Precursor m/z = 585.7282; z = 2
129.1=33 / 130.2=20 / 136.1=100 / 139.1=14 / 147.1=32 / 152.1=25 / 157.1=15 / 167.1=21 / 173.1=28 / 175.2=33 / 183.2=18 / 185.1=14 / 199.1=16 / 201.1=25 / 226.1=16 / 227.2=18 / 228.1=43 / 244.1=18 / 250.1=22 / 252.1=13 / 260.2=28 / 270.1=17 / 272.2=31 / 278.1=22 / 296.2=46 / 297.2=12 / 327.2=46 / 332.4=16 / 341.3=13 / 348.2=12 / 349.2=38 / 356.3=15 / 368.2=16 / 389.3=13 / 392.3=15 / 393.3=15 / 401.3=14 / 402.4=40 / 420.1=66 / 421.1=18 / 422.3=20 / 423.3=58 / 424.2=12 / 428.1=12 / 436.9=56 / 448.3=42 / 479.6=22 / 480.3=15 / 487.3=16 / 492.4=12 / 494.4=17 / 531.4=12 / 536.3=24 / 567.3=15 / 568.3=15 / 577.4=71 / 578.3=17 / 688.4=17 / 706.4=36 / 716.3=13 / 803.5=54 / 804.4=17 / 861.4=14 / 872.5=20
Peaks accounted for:
- y1, 175.2
- y2, 278.1
- y3, 349.2
- y4, 448.3
- y5, 577.4
- y6, 706.4
- y7, 803.5
- y7²⁺, 402.4
- b2, 201.1
- b3, 368.2
- y8-H3PO4, 872.5
- y8-H3PO4²⁺, 436.9
- b2-H2O, 183.2
- b3-H3PO4, 270.1
- a2, 173.1
- y5 13C, 578.3
- y7 13C, 804.4
Peptide matches:
  AES(ph)PEEVACR: 0.99
Monoisotopic mass: 1169.4424 Da
Bonds covered: 8 of 9
Taxon: Mus musculus
Observed mass: 1169.442 Da
Residues whose order the peaks leave open: A1-E2

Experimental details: The sample originates from Mus musculus. The data come from Orbitrap Fusion Lumos. Low-resolution MS/MS; allow 0.5 m/z on fragment masses.